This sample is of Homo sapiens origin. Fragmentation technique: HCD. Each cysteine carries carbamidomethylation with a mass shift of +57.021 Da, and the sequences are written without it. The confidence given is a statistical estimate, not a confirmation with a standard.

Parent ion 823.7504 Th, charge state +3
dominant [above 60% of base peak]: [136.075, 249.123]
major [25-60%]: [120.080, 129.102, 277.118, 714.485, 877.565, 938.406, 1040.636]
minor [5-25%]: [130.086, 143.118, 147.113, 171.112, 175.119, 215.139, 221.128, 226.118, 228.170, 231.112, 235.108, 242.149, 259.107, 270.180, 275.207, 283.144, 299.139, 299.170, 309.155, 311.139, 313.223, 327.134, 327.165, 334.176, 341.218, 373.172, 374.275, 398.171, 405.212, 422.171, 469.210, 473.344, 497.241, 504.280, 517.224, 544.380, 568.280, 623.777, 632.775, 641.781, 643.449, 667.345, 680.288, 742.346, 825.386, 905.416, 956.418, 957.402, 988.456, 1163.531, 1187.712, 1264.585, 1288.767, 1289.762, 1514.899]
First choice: EFYGSKEDPQTFYYAVAVVKK, 0.99
Modifications: none; Elemental formula: C117H169N25O34; Theoretical neutral mass: 2468.2264 Da; Mass error: +1.2 ppm; Intensity explained: 65%; Bonds covered: 9 of 20; From protein: Serotransferrin (TF, P02787); Location: 102-122; Observed mass: 2468.229 Da; Order taken from the database: E1-F2, Y3-T11, F12-Y14
Assignments: 120.08 is Imm-F; 129.10 is y1-18; 130.09 is y1-17; 136.08 is Imm-Y; 143.12 is AV-28 internal; 147.11 is y1; 171.11 is AV internal; 226.12 is PQ internal; 228.17 is VK internal; 235.11 is YA internal; 242.15 is AVA internal; 249.12 is a2; 259.11 is b2-18; 270.18 is VAV internal; 275.21 is y2; 277.12 is b2; 283.14 is FY-28 internal; 299.14 is YY-28 internal; 309.16 is PQT-18 internal; 311.14 is FY internal; 327.13 is YY internal; 327.17 is PQT internal; 334.18 is YAV internal; 341.22 is AVAV internal; 373.17 is KED internal; 374.28 is y3; 398.17 is YYA internal; 405.21 is YAVA internal; 422.17 is b3-18; 473.34 is y4; 497.24 is YYAV internal; 544.38 is y5; 632.78 is b11-18^2+; 641.78 is b11^2+; 643.45 is y6; 714.49 is y7